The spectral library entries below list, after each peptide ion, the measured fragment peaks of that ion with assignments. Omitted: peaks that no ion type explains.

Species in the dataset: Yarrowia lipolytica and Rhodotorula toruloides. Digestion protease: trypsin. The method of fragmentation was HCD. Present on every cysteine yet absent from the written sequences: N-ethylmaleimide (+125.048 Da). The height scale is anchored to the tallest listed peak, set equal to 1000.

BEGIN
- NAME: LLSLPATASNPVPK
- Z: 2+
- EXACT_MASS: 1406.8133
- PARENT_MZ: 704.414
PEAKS
add_peak(147.1109, 53) "y1"
add_peak(199.1787, 155) "a2"
add_peak(227.1733, 146) "b2"
add_peak(244.1637, 106) "y2"
add_peak(296.1951, 265) "b3-H2O"
add_peak(314.2057, 228) "b3"
add_peak(409.2805, 94) "b4-H2O"
add_peak(491.2706, 210) "y10^2"
add_peak(813.4451, 68) "y8"
add_peak(884.4816, 71) "y9"
add_peak(981.5369, 1000) "y10"
add_peak(1181.6569, 204) "y12"
END
Confidence: very high

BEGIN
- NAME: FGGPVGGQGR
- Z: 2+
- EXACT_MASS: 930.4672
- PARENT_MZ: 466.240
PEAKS
add_peak(120.0798, 393) "F immonium"
add_peak(127.0855, 82) "internal-GP-CO"
add_peak(155.0803, 127) "internal-GP"
add_peak(169.1324, 117) "internal-PV-CO"
add_peak(175.1180, 110) "y1"
add_peak(177.1007, 52) "a2"
add_peak(197.1280, 42) "internal-PV"
add_peak(205.0962, 121) "b2"
add_peak(254.1498, 50) "internal-GPV"
add_peak(262.1174, 69) "b3"
add_peak(311.1703, 118) "internal-GGPV"
add_peak(335.6848, 478) "y7^2"
add_peak(364.1956, 268) "y8^2"
add_peak(417.2199, 197) "y4"
add_peak(430.2447, 116) "a5"
add_peak(458.2384, 42) "b5"
add_peak(474.2428, 1000) "y5"
add_peak(573.3109, 294) "y6"
add_peak(670.3644, 198) "y7"
add_peak(727.3875, 175) "y8"
add_peak(784.4076, 395) "y9"
END
Confidence: very high

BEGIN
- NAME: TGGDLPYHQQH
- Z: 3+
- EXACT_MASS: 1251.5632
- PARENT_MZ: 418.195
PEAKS
add_peak(110.0705, 341) "H immonium"
add_peak(115.0491, 82) "internal-GG"
add_peak(131.0807, 184) "a2"
add_peak(136.0753, 71) "Y immonium"
add_peak(156.0760, 297) "y1"
add_peak(159.0756, 249) "b2"
add_peak(230.0760, 359) "internal-GGD"
add_peak(266.1240, 131) "y2-H2O"
add_peak(275.1308, 128) "y4^2"
add_peak(405.1882, 1000) "y6^2"
add_peak(412.1941, 94) "y3"
add_peak(461.7308, 250) "y7^2"
add_peak(549.2533, 347) "y4"
add_peak(576.2645, 269) "y10^2"
add_peak(654.3008, 200) "internal-PYHQQ"
add_peak(712.3208, 217) "y5"
add_peak(809.3693, 879) "y6"
END
Confidence: very high

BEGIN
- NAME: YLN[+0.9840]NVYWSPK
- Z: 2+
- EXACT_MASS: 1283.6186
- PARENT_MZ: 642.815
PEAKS
add_peak(129.1013, 42) "y1-H2O"
add_peak(136.0752, 598) "Y immonium"
add_peak(147.1124, 48) "y1"
add_peak(226.1547, 35) "y2-H2O"
add_peak(230.0775, 34) "internal-N[+0.9840]N"
add_peak(244.1655, 225) "y2"
add_peak(249.1598, 629) "a2"
add_peak(277.1548, 185) "b2"
add_peak(329.1473, 63) "internal-N[+0.9840]NV"
add_peak(331.1982, 252) "y3"
add_peak(392.1828, 66) "b3"
add_peak(489.2006, 31) "b4-NH3"
add_peak(492.2096, 32) "internal-N[+0.9840]NVY"
add_peak(517.2784, 123) "y4"
add_peak(588.2672, 43) "b5-NH3"
add_peak(605.2938, 61) "b5"
add_peak(680.3427, 394) "y5"
add_peak(779.4065, 94) "y6"
add_peak(893.4543, 200) "y7"
add_peak(990.4719, 32) "y8-H2O"
add_peak(991.4569, 62) "y8-NH3"
add_peak(1008.4822, 1000) "y8"
add_peak(1121.5645, 165) "y9"
END
Confidence: very high

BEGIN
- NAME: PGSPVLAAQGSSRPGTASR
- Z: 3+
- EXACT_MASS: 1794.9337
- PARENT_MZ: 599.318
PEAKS
add_peak(127.0857, 27) "a2"
add_peak(155.0805, 166) "b2"
add_peak(169.1326, 55) "internal-PV-CO"
add_peak(175.1179, 27) "y1"
add_peak(197.1273, 59) "internal-PV"
add_peak(242.1124, 228) "b3"
add_peak(310.2111, 30) "internal-PVL"
add_peak(339.1667, 25) "b4"
add_peak(438.2345, 39) "b5"
add_peak(488.2517, 52) "y10^2"
add_peak(518.9491, 174) "y16^3"
add_peak(543.7625, 43) "y11-NH3^2"
add_peak(547.9603, 45) "y17^3"
add_peak(552.2814, 78) "y11^2"
add_peak(587.7991, 245) "y12^2"
add_peak(593.3104, 54) "p-H2O^3"
add_peak(623.3177, 482) "y13^2"
add_peak(679.8597, 646) "y14^2"
add_peak(729.3943, 243) "y15^2"
add_peak(768.9117, 30) "y16-H2O^2"
add_peak(777.9202, 1000) "y16^2"
add_peak(812.4288, 26) "y17-H2O^2"
add_peak(840.9427, 26) "y18-H2O^2"
add_peak(849.9465, 570) "y18^2"
add_peak(958.4615, 29) "y10-NH3"
END
Confidence: very high